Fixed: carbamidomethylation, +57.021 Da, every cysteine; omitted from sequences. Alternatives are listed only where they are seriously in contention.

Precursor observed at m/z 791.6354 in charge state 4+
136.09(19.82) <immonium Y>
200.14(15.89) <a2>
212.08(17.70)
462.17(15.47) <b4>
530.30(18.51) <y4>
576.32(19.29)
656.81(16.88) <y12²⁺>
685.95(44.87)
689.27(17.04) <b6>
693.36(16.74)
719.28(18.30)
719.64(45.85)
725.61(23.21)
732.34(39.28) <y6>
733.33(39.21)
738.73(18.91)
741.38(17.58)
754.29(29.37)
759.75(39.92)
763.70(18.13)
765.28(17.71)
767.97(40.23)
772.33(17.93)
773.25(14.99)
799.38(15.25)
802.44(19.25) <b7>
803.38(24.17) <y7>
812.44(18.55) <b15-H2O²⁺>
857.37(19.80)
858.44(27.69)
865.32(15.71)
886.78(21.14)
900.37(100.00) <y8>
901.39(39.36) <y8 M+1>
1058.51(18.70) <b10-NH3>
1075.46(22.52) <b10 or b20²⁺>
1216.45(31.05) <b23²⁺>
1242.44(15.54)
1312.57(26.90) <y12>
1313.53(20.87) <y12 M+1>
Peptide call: NLPHQVISEGMGYSQPLPNSNPASDINQR
Confidence: 90%
Formula: C134H211N41O46S
Calculated mass: 3162.5153 Da
Precursor mass error: -0.9 ppm
Share of listed intensity explained: 46%
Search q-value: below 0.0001
Protein match: OmpA/MotB (Tery_3734, Q10Y84)
Location: 265-293
Species: Trichodesmium erythraeum
Measured neutral mass: 3162.512 Da
Residues whose order the peaks leave open: N1-H4, Q5-V6, S8-L17, P18-N21, S24-D25, I26-R29

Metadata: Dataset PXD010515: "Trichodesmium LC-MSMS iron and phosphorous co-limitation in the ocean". Derived from Trichodesmium erythraeum IMS101. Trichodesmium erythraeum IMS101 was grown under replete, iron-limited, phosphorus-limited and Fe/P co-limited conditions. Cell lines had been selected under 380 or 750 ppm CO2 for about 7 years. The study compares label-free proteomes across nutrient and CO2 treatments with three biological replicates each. Recorded for this sample: strain: IMS101. Enzyme used for proteolysis: trypsin. Source instrument: Orbitrap Fusion. Fragment tolerance: 0.5 m/z.